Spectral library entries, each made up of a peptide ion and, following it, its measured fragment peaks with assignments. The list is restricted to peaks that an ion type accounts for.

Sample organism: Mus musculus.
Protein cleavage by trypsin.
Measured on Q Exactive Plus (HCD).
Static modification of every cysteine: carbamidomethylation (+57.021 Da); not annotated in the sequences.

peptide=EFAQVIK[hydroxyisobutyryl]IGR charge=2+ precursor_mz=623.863
101.070 101 imm. Q
102.055 66 a1
120.081 332 imm. F
158.092 50 y1-17
175.120 158 y1
200.103 326 int AQ
200.140 76 int QV-28
228.135 52 int QV
232.141 339 y2
249.124 727 a2
259.109 147 b2-18
277.119 276 b2
299.172 91 int AQV
328.224 114 int IK[hydroxyisobutyryl]
330.145 192 b3-18
345.226 298 y3
347.173 209 int FAQ
427.293 88 int VIK[hydroxyisobutyryl]
458.203 147 b4-18
542.330 50 y4-17
557.269 77 b5-18
559.357 546 y4
672.443 999 y5
771.512 872 y6
882.545 169 y7-17
899.573 455 y7
953.586 89 y8-17
970.608 730 y8
Reliability: good

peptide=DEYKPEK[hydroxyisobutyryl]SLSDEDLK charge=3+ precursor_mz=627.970
102.055 108 imm. E
129.103 968 y1-18
130.086 114 y1-17
136.076 537 imm. Y
147.113 331 y1
173.129 151 int SL-28
183.113 83 int SL-18
199.108 67 int PE-28
201.124 90 int SL
203.067 95 int SD
217.083 999 a2
227.103 156 int PE
245.077 613 b2
260.198 468 y2
292.167 184 int YK
332.111 105 int SDE
360.106 98 int DED
375.223 127 y3
408.144 83 b3
441.237 305 int PEK[hydroxyisobutyryl]
447.138 347 int SDED
504.268 171 y4
528.270 107 int PEK[hydroxyisobutyryl]S
619.297 163 y5
673.839 234 y11^2
706.328 774 y6
737.892 99 y12^2
762.344 117 b6
819.419 316 y7
906.443 472 y8
1045.481 75 b8-18
1120.580 85 y9
1249.635 79 y10
1346.674 202 y11
Reliability: good

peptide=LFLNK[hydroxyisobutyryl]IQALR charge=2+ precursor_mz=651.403
120.081 610 imm. F
158.093 22 y1-17
175.119 252 y1
200.140 26 int LN-28
228.134 45 int LN
233.165 999 a2
242.149 26 int IQ
261.160 492 b2
271.177 31 y2-17
288.204 76 y2
313.190 39 int IQA
329.183 140 int NK[hydroxyisobutyryl]
342.214 32 y3-17
359.241 186 y3
374.245 22 b3
375.204 42 int FLN
407.763 23 y6^2
442.268 201 int LNK[hydroxyisobutyryl]
464.785 19 y7^2
469.289 37 y4-18
470.274 75 b4-18
487.300 397 y4
512.816 19 y8-17^2
583.358 24 y5-17
600.385 592 y5
685.394 18 b5-17
702.419 31 b5
814.518 369 y6
911.538 108 y7-17
928.561 876 y7
1024.625 89 y8-17
1041.646 861 y8
1188.712 110 y9
Reliability: good